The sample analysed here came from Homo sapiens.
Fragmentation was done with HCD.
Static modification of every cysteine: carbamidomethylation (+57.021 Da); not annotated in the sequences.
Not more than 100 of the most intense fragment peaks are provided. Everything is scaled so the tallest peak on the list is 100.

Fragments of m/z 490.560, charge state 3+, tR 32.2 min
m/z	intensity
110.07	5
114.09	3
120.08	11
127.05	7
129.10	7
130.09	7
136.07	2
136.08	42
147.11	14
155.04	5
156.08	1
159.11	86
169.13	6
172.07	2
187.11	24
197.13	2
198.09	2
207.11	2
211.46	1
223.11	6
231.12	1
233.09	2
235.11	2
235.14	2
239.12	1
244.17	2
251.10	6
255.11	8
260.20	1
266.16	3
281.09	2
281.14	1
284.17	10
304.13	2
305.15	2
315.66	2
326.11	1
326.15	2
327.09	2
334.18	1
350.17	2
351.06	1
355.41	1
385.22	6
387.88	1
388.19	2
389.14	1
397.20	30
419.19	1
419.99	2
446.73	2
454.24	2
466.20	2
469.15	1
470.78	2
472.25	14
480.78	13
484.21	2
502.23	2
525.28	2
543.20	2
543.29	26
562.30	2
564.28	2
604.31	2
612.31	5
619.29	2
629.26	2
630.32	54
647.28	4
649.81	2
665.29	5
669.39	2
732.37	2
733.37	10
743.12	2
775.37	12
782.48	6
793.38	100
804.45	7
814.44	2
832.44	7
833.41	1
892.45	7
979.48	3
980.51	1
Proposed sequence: GNGDFSVYSASTHK [0.99]
PTMs: none
Elemental formula: C63H92N18O23
Theoretical neutral mass: 1468.6583 Da
Explained intensity: 79%
Protein: Hypoxia-inducible factor 1-alpha inhibitor (HIF1AN, Q9NWT6)
Protein positions: 86-99
Observed mass: 1468.658 Da
Order not fixed by the main ion series: G1-N2, G3-F5
Explained peaks:
| m/z | ion |
|---|---|
| 147.11 | y1 |
| 284.17 | y2 |
| 385.22 | y3 |
| 472.25 | y4 |
| 543.29 | y5 |
| 630.32 | y6 |
| 315.66 | y6^2+ |
| 793.38 | y7 |
| 397.20 | y7^2+ |
| 892.45 | y8 |
| 446.73 | y8^2+ |
| 979.48 | y9 |
| 649.81 | y12^2+ |
| 172.07 | b2 |
| 129.10 | y1-H2O |
| 130.09 | y1-NH3 |
| 266.16 | y2-H2O |
| 454.24 | y4-H2O |
| 525.28 | y5-H2O |
| 612.31 | y6-H2O |
| 775.37 | y7-H2O |
| 388.19 | y7-H2O^2+ |
| 155.04 | b2-NH3 |
| 326.11 | b4-H2O |
| 327.09 | b4-NH3 |
| 159.11 | int SV-CO |
| 187.11 | int SV |
| 207.11 | int FS-CO |
| 223.11 | int YS-CO |
| 233.09 | int YS-H2O |
| 235.11 | int FS |
| 239.12 | int TH |
| 251.10 | int YS |
| 326.15 | int STH |
| 334.18 | int FSV |
| 350.17 | int SVY |
| 110.07 | immonium H |
| 120.08 | immonium F |
| 136.08 | immonium Y |